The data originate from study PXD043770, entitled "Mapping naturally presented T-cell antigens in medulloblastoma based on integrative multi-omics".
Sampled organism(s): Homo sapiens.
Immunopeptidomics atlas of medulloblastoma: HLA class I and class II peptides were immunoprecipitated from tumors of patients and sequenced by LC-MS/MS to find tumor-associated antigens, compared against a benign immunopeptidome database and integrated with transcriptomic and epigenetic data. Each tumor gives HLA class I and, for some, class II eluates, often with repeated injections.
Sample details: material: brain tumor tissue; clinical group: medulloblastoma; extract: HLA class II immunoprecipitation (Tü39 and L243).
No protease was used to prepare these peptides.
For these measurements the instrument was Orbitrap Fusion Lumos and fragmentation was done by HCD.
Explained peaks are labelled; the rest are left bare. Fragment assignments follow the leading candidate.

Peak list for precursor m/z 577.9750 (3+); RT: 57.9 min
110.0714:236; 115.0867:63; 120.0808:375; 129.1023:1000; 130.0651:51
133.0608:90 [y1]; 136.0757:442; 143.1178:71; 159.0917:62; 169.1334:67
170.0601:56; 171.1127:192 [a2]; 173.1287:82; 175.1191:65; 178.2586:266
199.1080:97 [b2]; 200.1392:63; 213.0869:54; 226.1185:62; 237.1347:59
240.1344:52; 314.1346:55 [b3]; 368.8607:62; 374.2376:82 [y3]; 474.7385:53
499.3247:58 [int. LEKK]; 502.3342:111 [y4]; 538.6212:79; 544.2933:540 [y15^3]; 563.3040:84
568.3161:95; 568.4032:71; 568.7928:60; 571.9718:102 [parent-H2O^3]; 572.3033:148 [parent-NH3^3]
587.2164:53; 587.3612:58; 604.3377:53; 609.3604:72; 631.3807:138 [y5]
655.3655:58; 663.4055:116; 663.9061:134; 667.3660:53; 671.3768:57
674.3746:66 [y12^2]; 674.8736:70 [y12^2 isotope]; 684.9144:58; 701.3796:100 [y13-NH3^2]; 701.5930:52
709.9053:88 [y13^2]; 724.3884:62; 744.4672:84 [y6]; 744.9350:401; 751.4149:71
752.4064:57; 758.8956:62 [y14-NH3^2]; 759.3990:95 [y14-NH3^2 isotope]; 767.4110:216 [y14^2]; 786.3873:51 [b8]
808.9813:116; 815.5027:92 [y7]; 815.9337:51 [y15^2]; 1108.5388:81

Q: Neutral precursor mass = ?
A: With 1.00728 as the proton mass, (m/z − 1.00728) × 3 = 1730.903 Da.

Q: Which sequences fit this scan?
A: TPDAMKAAMALEKKLN (very high, 99%)